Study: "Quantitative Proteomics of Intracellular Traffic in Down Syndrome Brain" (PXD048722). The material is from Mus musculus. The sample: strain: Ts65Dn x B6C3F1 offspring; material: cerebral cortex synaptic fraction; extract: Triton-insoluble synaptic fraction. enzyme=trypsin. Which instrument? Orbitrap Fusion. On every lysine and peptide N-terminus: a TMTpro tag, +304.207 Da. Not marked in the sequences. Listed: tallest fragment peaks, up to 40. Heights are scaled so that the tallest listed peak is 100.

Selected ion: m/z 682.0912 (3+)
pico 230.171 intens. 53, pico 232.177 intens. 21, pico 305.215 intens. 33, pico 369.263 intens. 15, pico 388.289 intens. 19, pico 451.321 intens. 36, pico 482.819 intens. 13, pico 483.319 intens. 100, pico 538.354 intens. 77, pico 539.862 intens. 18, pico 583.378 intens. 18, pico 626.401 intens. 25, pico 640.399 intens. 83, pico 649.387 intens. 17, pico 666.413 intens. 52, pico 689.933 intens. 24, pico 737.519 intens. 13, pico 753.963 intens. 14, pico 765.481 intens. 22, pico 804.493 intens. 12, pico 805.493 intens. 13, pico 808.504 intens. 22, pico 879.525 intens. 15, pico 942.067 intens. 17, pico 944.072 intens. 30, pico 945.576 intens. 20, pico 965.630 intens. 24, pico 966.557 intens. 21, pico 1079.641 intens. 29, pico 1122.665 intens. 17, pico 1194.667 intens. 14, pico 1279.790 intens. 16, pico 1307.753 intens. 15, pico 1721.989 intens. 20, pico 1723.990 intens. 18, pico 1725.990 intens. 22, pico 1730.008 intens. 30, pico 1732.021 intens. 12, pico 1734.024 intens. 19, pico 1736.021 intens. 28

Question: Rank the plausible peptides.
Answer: KLDLSNVQSK
Estimated confidence: firm, 99%

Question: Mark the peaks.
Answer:
mz,ion
483.319,b3 2+
640.399,b6 2+
538.354,y2
666.413,y3
451.321,y1
305.215,intact tag
1079.641,y7
689.933,b7 2+
965.630,b3
765.481,y4
966.557,y6
583.378,b5 2+
539.862,b4 2+
649.387,y3-NH3
1279.790,b6
369.263,b1 2+
1307.753,y9
879.525,y5
753.963,b8 2+
1194.667,y8
737.519,b1

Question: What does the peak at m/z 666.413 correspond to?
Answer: The peak at m/z 666.413 is y3: the last 3 residues (QSK), charge 1+.

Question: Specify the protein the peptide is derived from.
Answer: Microtubule-associated protein tau (Mapt, P10637), residues 573 to 582 (not unique: other genes encoding it, 1).

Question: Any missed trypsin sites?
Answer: 1 altogether: after K1.

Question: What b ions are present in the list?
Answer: b1, b3, b4, b5, b6, b7 and b8.